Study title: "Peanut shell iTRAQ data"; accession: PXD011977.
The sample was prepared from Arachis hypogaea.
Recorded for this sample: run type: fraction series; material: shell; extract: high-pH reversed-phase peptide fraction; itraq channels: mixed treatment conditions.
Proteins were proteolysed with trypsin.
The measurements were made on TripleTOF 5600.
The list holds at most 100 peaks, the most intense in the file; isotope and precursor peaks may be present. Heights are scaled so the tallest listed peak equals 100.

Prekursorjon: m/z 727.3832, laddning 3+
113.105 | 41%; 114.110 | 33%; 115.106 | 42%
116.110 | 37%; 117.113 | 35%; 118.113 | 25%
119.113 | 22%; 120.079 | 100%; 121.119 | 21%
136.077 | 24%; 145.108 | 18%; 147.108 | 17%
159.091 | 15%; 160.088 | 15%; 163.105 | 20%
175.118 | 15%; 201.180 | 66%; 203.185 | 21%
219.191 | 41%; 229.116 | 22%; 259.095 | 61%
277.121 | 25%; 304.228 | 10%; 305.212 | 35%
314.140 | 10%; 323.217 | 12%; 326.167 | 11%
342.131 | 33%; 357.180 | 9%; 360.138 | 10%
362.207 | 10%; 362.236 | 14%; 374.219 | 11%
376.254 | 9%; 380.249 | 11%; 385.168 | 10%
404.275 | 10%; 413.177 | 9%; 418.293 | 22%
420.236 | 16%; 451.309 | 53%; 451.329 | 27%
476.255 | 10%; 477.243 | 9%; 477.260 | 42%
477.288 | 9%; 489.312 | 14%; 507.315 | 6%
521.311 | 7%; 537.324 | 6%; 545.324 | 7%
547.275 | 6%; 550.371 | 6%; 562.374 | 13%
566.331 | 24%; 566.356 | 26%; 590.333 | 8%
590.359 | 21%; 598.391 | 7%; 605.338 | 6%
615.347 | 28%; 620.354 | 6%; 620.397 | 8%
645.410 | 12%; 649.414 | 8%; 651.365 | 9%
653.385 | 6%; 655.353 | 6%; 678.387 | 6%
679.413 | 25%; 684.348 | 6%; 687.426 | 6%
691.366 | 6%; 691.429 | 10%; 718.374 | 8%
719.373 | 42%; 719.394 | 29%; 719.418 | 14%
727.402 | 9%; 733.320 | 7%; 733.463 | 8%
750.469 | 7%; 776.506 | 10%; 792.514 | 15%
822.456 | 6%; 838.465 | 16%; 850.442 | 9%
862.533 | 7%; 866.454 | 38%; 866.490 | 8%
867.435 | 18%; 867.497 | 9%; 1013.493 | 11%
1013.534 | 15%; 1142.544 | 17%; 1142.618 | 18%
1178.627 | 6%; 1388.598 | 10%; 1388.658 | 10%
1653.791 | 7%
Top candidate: [iTRAQ8plex]-GN[Deamidated]LEFFEMDLLDK[iTRAQ8plex]
Certainty: probable, 85%
Next best: another sequence or form (outside chance, 15%)
PTMs: an iTRAQ 8-plex tag on the N-terminus, deamidation on N2 and an iTRAQ 8-plex tag on K13 | Theoretical neutral mass: 2179.1332 Da | Explained intensity: 30% | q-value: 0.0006 | Observed mass: 2179.128 Da | Order not shown by the fragments: E7-D9
Assignments:
113.105 → reporter
114.110 → reporter
115.106 → reporter
116.110 → reporter
117.113 → reporter
118.113 → reporter
119.113 → reporter
121.119 → reporter
305.212 → tag ion
362.236 → b1
451.329 → y1
477.260 → b2
566.356 → y2
590.333 → b3
719.394 → b4
792.514 → y4
838.465 → a5
866.454 → b5
1013.534 → b6
1388.658 → b9